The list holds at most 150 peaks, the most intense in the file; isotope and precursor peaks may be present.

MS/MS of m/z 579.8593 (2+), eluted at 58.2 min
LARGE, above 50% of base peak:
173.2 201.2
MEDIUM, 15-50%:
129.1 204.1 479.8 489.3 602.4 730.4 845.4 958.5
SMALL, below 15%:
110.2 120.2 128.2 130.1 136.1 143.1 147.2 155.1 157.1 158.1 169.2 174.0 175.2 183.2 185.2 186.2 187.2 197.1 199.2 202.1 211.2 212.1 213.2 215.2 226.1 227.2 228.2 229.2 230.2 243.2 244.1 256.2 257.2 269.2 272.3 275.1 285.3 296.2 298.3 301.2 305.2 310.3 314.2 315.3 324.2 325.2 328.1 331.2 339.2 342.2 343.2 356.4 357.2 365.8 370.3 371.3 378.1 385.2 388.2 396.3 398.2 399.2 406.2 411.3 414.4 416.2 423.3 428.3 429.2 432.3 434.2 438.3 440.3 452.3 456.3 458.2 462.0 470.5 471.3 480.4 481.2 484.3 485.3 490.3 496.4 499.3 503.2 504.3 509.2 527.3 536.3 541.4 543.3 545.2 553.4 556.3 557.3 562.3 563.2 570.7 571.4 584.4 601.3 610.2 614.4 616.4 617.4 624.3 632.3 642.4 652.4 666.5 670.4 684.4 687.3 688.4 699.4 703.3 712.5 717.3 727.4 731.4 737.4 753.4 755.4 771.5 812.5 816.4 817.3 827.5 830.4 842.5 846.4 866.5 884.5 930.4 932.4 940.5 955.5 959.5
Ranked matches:
1. SIIDKLTLAGK (99%)
Monoisotopic mass: 1157.7020 Da; Error: +1.8 ppm; Bond coverage: 9 of 10; Observed mass: 1157.704 Da; Order not shown by the fragments: S1-I2
Labelled peaks: y1 147.2 | y2 204.1 | y3 275.1 | y4 388.2 | y5 489.3 | y6 602.4 | y7 730.4 | y7^2 365.8 | y8 845.4 | y8^2 423.3 | y9 958.5 | y9^2 479.8 | b2 201.2 | b3 314.2 | b4 429.2 | b5 557.3 | b6 670.4 | b7 771.5 | y1-18 129.1 | y6-18 584.4 | y8-18 827.5 | y9-18 940.5 | b2-18 183.2 | b6-18 652.4 | a2 173.2 | y5 isotope 490.3 | y7 isotope 731.4 | y8 isotope 846.4 | y9 isotope 959.5

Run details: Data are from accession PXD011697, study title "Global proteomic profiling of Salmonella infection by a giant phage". The sample was sourced from Salmonella phage SPN3US. Experimental condition: material: cells; medium: M9CA medium with glucose. For digestion, trypsin was used. Measurements were performed with Orbitrap Fusion Lumos as the instrument. Fragment m/z values are accurate only to about 0.5.